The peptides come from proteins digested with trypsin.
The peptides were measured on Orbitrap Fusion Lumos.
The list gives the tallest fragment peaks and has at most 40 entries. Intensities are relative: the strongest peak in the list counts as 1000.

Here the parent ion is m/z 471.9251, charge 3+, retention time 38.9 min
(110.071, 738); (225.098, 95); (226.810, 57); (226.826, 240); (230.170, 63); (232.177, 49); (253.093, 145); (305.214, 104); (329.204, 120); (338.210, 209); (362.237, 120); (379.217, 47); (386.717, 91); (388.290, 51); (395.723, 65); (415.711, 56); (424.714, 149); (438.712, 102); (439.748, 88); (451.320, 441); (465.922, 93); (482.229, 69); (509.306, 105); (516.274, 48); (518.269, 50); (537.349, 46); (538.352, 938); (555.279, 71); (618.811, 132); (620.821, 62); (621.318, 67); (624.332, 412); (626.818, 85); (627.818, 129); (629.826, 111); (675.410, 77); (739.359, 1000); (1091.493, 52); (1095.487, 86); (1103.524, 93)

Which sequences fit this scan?
(+304.21)-GFDDHSK(+304.21)
Certainty: 99%

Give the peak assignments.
{"739.36": "b4", "538.35": "y2", "110.07": "imm. H", "451.32": "y1", "624.33": "b3", "338.21": "y3^2+", "253.09": "DH internal", "362.24": "b1", "329.20": "y3-H2O^2+", "509.31": "b2", "305.21": "tag ion", "438.71": "b5^2+", "225.10": "HS internal", "465.92": "prec-H2O^3+", "386.72": "y4-H2O^2+", "675.41": "y3", "482.23": "b6^2+", "395.72": "y4^2+"}